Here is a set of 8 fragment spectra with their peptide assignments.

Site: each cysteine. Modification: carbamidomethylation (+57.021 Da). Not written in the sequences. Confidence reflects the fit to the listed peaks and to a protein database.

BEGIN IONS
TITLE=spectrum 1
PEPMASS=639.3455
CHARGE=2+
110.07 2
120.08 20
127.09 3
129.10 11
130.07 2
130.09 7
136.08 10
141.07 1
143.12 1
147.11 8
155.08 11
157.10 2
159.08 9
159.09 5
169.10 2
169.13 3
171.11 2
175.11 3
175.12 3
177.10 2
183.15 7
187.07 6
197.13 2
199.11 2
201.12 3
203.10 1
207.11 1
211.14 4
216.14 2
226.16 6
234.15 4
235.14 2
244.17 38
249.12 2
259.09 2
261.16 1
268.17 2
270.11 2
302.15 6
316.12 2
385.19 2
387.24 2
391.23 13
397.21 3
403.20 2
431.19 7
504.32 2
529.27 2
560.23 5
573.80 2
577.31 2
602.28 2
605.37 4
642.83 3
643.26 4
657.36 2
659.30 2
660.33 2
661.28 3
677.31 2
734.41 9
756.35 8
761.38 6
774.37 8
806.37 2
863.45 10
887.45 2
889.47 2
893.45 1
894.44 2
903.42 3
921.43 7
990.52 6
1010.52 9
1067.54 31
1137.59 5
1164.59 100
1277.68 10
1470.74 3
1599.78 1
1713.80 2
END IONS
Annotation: y(1)+ = 147.11, y(2)+ = 244.17, y(3)+ = 391.23, y(4)+ = 504.32, y(5)+ = 605.37, y(6)+ = 734.41, y(7)+ = 863.45, y(8)+ = 1010.52, y(9)+ = 1067.54, y(10)+ = 1164.59, b(2)+ = 211.14, b(3)+ = 268.17, b(7)+ = 774.37, b(8)+ = 887.45, y(1)-H2O+ = 129.10, y(1)-NH3+ = 130.09, y(2)-H2O+ = 226.16, y(10)-H2O++ = 573.80, b(7)-H2O+ = 756.35, a(2)+ = 183.15, p+ = 1277.68, internal-PG-CO = 127.09, internal-PG = 155.08, internal-EE = 259.09, internal-IF = 261.16, internal-PGF = 302.15, internal-PGFE = 431.19, internal-PGFEE = 560.23, immonium F = 120.08
Ranking: {"IPGFEETIFPK": "99%"}
Mods: none
Elemental formula: C62H92N12O17
Calculated monoisotopic mass: 1276.6703 Da
Mass error: +4.8 ppm
Organism: Sordaria macrospora

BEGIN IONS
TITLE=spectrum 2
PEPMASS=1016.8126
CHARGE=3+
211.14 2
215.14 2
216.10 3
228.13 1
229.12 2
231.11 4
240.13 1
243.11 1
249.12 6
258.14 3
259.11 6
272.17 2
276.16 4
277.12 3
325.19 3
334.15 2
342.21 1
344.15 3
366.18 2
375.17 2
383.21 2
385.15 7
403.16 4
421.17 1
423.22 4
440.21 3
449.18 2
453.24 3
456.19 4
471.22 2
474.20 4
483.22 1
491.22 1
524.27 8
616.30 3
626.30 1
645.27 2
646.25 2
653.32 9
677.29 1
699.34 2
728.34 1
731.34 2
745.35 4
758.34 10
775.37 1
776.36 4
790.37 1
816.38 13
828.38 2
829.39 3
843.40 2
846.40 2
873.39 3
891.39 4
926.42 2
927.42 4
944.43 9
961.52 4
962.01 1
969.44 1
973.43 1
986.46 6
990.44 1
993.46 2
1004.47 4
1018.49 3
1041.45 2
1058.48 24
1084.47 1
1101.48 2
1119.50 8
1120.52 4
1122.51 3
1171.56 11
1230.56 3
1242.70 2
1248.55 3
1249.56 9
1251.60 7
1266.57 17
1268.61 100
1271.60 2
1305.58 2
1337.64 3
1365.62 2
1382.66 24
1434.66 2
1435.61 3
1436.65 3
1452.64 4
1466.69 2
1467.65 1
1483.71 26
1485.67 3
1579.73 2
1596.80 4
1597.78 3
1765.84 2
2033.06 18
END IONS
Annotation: y(2)+ = 276.16, y(3)+ = 423.22, y(4)+ = 524.27, y(5)+ = 653.32, y(6)+ = 816.38, y(7)+ = 944.43, y(8)+ = 1058.48, y(9)+ = 1171.56, y(10)+ = 1268.61, y(11)+ = 1382.66, y(12)+ = 1483.71, y(13)+ = 1596.80, b(2)+ = 277.12, b(4)+ = 421.17, b(8)+ = 776.36, b(9)+ = 891.39, b(10)+ = 1004.47, b(11)+ = 1119.50, b(12)+ = 1266.57, b(13)+ = 1452.64, y(2)-H2O+ = 258.14, y(7)-H2O+ = 926.42, y(7)-NH3+ = 927.42, y(8)-NH3+ = 1041.45, y(10)-NH3+ = 1251.60, y(10)-NH3++ = 626.30, y(11)-NH3+ = 1365.62, y(12)-NH3+ = 1466.69, y(14)-NH3+ = 1765.84, b(2)-H2O+ = 259.11, b(4)-H2O+ = 403.16, b(5)-H2O+ = 474.20, b(7)-NH3+ = 646.25, b(8)-H2O+ = 758.34, b(10)-H2O+ = 986.46, b(11)-H2O+ = 1101.48, b(12)-H2O+ = 1248.55, b(13)-NH3+ = 1435.61, a(2)+ = 249.12, internal-PL = 211.14, internal-IT = 215.14, internal-TN = 216.10, internal-NL = 228.13, internal-LD = 229.12, internal-NQ = 243.11, internal-NPL = 325.19, internal-DID = 344.15, internal-DFW = 449.18, internal-PLNQ = 453.24, internal-DIDF = 491.22, internal-PLNQY = 616.30, internal-PLNQYE = 745.35
Ranking: {"EFGSAGNLDIDFWITNPLNQYETFEK": "99%"}
Mods: none
Elemental formula: C140H198N32O45
Calculated monoisotopic mass: 3047.4189 Da
Mass error: -1.0 ppm
Organism: Sordaria macrospora

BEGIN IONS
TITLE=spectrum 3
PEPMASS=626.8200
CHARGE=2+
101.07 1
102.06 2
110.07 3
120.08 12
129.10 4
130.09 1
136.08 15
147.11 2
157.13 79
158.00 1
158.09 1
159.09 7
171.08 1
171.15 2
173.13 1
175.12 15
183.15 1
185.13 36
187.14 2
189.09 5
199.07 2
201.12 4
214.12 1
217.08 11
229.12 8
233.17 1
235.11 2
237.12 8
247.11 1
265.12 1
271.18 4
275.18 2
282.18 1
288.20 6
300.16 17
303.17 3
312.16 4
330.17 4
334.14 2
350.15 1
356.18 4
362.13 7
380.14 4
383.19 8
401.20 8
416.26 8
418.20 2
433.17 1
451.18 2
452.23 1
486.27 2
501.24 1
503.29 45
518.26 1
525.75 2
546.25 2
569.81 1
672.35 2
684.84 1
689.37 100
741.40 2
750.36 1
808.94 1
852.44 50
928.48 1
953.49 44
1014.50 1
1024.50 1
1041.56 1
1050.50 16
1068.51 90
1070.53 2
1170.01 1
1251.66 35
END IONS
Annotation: y(1)+ = 175.12, y(2)+ = 288.20, y(3)+ = 416.26, y(4)+ = 503.29, y(5)+ = 689.37, y(6)+ = 852.44, y(7)+ = 953.49, y(8)+ = 1068.51, b(2)+ = 185.13, b(3)+ = 300.16, b(4)+ = 401.20, y(1)-NH3+ = 158.09, y(2)-NH3+ = 271.18, y(4)-NH3+ = 486.27, y(5)-NH3+ = 672.35, y(8)-H2O+ = 1050.50, y(8)-H2O++ = 525.75, b(4)-H2O+ = 383.19, b(5)-H2O+ = 546.25, a(2)+ = 157.13, internal-DT-CO = 189.09, internal-DT-H2O = 199.07, internal-LD-CO = 201.12, internal-DT = 217.08, internal-LD = 229.12, internal-TY-CO = 237.12, internal-TY-H2O = 247.11, internal-TY = 265.12, internal-LDT-H2O = 312.16, internal-LDT = 330.17, internal-YW = 350.15, internal-DTY-H2O = 362.13, internal-DTY = 380.14, immonium Q = 101.07, immonium Y = 136.08, immonium W = 159.09
Ranking: {"ALDTYWSQLR": "99%"}
Mods: none
Elemental formula: C57H85N15O17
Calculated monoisotopic mass: 1251.6248 Da
Mass error: +0.5 ppm
Organism: Sordaria macrospora

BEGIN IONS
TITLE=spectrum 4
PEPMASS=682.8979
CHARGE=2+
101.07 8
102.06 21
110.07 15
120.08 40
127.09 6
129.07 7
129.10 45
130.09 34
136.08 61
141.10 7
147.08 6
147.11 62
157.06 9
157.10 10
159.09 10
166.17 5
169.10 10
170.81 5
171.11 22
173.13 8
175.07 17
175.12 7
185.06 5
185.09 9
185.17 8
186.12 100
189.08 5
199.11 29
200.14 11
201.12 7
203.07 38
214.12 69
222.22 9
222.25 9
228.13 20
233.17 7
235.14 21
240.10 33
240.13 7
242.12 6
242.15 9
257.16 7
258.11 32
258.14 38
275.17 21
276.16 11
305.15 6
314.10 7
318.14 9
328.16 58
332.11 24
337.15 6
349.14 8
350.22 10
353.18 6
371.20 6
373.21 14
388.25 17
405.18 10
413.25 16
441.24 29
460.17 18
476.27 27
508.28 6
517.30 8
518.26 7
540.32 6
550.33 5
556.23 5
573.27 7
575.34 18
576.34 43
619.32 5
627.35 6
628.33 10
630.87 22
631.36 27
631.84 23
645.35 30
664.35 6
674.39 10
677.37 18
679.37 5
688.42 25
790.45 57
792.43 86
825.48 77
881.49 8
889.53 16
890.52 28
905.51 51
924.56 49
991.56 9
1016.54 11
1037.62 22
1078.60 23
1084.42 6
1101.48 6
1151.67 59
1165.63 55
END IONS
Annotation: y(1)+ = 147.11, y(2)+ = 276.16, y(4)+ = 476.27, y(5)+ = 575.34, y(6)+ = 688.42, y(7)+ = 825.48, y(7)++ = 413.25, y(8)+ = 924.56, y(9)+ = 1037.62, y(10)+ = 1151.67, y(10)++ = 576.34, b(2)+ = 214.12, b(3)+ = 328.16, b(4)+ = 441.24, b(5)+ = 540.32, b(6)+ = 677.37, b(7)+ = 790.45, b(8)+ = 889.53, y(1)-H2O+ = 129.10, y(1)-NH3+ = 130.09, y(2)-H2O+ = 258.14, a(2)+ = 186.12, p-NH3++ = 674.39, internal-SL-CO = 173.13, internal-NL-CO = 200.14, internal-SL = 201.12, internal-NL = 228.13, internal-LVH = 350.22, immonium E = 102.06, immonium H = 110.07
Ranking: {"NVNLVHIVSLEK": "99%"}
Mods: none
Elemental formula: C61H105N17O18
Calculated monoisotopic mass: 1363.7823 Da
Mass error: -0.8 ppm
Organism: Sordaria macrospora

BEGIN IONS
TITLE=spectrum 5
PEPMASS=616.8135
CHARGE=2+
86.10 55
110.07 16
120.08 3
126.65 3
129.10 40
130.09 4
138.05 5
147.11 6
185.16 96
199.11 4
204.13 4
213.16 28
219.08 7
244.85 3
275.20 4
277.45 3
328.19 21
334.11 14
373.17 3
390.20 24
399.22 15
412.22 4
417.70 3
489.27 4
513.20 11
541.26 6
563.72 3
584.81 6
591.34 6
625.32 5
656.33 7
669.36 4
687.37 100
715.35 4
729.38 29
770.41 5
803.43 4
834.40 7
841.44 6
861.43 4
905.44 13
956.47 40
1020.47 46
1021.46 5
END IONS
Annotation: y(1)+ = 147.11, y(3)+ = 390.20, y(4)+ = 489.27, y(6)+ = 687.37, y(7)+ = 834.40, y(7)++ = 417.70, y(8)+ = 905.44, y(9)+ = 1020.47, b(2)+ = 213.16, b(3)+ = 328.19, b(4)+ = 399.22, y(1)-H2O+ = 129.10, y(1)-NH3+ = 130.09, y(3)-NH3+ = 373.17, y(6)-H2O+ = 669.36, y(8)-CH4SO+ = 841.44, y(9)-CH4SO+ = 956.47, a(2)+ = 185.16, p-CH4SO++ = 584.81, internal-PT = 199.11, internal-AM[+15.9949] = 219.08, internal-DAM[+15.9949] = 334.11, internal-PTVN = 412.22, internal-PTVNE = 541.26, immonium L/I = 86.10
Ranking: {"VIDAM[+15.9949]PTVNEK": "99%"}
Mods: oxidation on M5
Elemental formula: C52H89N13O19S
Calculated monoisotopic mass: 1231.6118 Da
Mass error: +0.5 ppm
Organism: Sordaria macrospora

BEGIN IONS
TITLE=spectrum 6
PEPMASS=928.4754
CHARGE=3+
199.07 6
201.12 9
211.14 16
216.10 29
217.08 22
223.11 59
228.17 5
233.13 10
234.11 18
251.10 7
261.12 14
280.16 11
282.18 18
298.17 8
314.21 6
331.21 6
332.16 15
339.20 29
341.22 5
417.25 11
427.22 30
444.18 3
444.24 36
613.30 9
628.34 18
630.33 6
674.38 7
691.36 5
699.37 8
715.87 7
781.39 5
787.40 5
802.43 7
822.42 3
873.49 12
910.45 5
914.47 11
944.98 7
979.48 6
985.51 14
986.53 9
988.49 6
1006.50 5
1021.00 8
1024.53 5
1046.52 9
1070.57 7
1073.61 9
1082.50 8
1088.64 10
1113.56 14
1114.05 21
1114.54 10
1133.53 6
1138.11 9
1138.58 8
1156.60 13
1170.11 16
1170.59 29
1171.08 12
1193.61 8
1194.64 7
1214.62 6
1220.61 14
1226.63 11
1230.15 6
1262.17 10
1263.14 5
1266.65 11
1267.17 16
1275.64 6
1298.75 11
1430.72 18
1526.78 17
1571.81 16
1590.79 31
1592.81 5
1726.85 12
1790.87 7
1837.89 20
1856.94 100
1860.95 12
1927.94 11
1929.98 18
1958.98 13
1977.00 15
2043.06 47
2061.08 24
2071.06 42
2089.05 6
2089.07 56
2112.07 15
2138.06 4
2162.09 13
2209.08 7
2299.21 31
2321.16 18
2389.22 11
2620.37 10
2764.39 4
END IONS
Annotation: y(3)+ = 417.25, y(5)+ = 628.34, y(6)+ = 699.37, y(8)+ = 914.47, y(9)+ = 985.51, y(14)+ = 1590.79, y(17)+ = 1927.94, y(18)++ = 1021.00, y(19)+ = 2112.07, y(20)++ = 1113.56, y(21)++ = 1170.11, y(22)++ = 1226.63, y(23)++ = 1262.17, y(24)+ = 2620.37, b(2)+ = 261.12, b(3)+ = 332.16, b(11)+ = 1193.61, y(10)-H2O+ = 1114.54, y(20)-CH4SO+ = 2162.09, y(20)-NH3+ = 2209.08, y(21)-H2O+ = 2321.16, y(22)-CH4SO++ = 1194.64, y(23)-CH4SO++ = 1230.15, b(20)-H2O+ = 2138.06, a(2)+ = 233.13
Ranking: {"YPALLNALAEHPTFLM[+15.9949]AQSAPNIER": "99%"}
Mods: oxidation on M16
Elemental formula: C125H195N33O37S
Calculated monoisotopic mass: 2782.4112 Da
Mass error: -2.5 ppm
Organism: Sordaria macrospora

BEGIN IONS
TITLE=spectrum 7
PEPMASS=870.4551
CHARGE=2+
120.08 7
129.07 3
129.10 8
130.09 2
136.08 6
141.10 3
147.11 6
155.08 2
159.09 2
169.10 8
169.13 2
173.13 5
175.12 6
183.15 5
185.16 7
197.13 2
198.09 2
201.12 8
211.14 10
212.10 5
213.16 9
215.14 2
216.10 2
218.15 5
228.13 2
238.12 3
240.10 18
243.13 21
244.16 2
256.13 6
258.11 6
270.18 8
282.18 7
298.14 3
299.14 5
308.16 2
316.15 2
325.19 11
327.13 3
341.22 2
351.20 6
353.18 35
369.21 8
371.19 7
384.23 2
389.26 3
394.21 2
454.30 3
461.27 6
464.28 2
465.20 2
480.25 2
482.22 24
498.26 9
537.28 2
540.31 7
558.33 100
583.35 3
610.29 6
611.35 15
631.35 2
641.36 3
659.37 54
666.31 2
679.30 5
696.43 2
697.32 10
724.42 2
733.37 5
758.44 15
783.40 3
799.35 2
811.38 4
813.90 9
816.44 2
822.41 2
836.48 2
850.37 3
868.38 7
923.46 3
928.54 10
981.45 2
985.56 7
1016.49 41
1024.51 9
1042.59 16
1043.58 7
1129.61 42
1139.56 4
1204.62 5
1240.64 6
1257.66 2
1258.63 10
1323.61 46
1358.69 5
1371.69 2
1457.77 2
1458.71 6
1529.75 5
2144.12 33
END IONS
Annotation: y(1)+ = 147.11, y(2)+ = 218.15, y(7)+ = 733.37, y(10)+ = 1016.49, y(12)+ = 1258.63, y(13)+ = 1371.69, y(14)+ = 1458.71, y(15)+ = 1529.75, y(16)++ = 813.90, b(2)+ = 211.14, b(3)+ = 282.18, b(4)+ = 369.21, b(6)+ = 611.35, b(7)+ = 724.42, y(1)-H2O+ = 129.10, y(1)-NH3+ = 130.09, y(2)-NH3+ = 201.12, y(3)-NH3+ = 316.15, b(4)-H2O+ = 351.20, b(5)-H2O+ = 464.28, a(2)+ = 183.15, a(4)+ = 341.22, a(6)+ = 583.35, a(7)+ = 696.43
Ranking: {"LPASLELPADATVEDAK": "99%"}
Mods: none
Elemental formula: C76H126N18O28
Calculated monoisotopic mass: 1738.8989 Da
Mass error: -1.9 ppm
Organism: Sordaria macrospora

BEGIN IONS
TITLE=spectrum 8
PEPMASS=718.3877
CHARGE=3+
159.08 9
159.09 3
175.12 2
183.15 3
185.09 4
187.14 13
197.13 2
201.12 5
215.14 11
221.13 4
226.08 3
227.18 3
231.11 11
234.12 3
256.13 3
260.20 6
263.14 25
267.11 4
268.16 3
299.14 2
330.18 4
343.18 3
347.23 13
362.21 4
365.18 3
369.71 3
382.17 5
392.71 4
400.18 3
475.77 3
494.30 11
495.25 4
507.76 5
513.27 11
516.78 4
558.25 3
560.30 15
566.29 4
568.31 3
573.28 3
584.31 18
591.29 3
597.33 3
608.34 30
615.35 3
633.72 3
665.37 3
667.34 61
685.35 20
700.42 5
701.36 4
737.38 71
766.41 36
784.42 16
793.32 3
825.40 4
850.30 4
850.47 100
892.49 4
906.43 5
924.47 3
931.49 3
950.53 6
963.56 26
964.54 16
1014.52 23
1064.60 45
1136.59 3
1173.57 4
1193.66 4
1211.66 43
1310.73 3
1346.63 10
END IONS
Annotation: y(2)+ = 260.20, y(3)+ = 347.23, y(4)+ = 494.30, y(5)+ = 608.34, y(6)+ = 737.38, y(7)+ = 850.47, y(8)+ = 963.56, y(9)+ = 1064.60, y(10)+ = 1211.66, y(11)+ = 1310.73, b(2)+ = 159.08, b(3)+ = 256.13, b(5)+ = 400.18, b(7)+ = 558.25, y(10)-H2O+ = 1193.66, y(10)-H2O++ = 597.33, b(5)-H2O+ = 382.17, b(10)-H2O+ = 825.40, b(11)-H2O+ = 924.47, internal-PS = 185.09, internal-TL-CO = 187.14, internal-TL-H2O = 197.13, internal-TV = 201.12, internal-TL = 215.14, internal-IL = 227.18, internal-FTI = 362.21, internal-PSGGTL = 513.27
Ranking: {"SAPSGGTLATVFTILENFSLK": "99%"}
Mods: none
Elemental formula: C98H157N23O31
Calculated monoisotopic mass: 2152.1416 Da
Mass error: -0.1 ppm
Organism: Sordaria macrospora

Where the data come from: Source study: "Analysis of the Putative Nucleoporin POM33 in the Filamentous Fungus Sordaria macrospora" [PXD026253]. The sample comes from Sordaria macrospora. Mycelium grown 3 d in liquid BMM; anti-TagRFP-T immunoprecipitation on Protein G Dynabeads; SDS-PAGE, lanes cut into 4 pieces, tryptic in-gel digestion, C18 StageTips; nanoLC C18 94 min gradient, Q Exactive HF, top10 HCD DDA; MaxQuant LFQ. Enzyme used for proteolysis: trypsin. Measured on Q Exactive HF. Processing: isotope clusters collapsed and converted to charge 1; other peaks left as measured.